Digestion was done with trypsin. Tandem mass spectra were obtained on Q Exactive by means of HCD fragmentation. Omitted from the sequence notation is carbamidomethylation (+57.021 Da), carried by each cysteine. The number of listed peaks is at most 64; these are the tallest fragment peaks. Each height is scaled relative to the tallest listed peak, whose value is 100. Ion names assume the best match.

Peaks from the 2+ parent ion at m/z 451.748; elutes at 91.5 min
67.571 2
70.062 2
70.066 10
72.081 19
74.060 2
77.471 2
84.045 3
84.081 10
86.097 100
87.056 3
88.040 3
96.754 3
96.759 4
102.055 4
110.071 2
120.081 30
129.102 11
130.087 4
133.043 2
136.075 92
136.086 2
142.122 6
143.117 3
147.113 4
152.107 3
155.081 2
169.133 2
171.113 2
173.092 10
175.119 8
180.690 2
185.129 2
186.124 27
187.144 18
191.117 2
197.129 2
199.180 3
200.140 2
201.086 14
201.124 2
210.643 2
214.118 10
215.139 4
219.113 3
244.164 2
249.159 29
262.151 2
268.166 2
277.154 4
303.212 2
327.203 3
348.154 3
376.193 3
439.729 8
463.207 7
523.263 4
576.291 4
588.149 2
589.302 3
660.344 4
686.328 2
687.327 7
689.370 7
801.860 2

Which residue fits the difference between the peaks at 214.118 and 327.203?
The observed gap, 113.085, agrees with the residue mass of leucine or isoleucine (L/I), 113.084.

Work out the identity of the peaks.
175.119  y1
463.207  y4
576.291  y5
689.370  y6
214.118  b2
327.203  b3
87.056  a1
186.124  a2
72.081  imm V
86.097  imm L/I
133.043  imm C(cam)

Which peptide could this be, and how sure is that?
{"NVLLAGCR": "90%"}

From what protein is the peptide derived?
1-phosphatidylinositol 4,5-bisphosphate phosphodiesterase (TRIADDRAFT_61894, B3SC97, Trichoplax adhaerens), residues 315 to 322.

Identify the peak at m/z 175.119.
Peak at m/z 175.119, assigned y1: the last residue (R), charge 1+.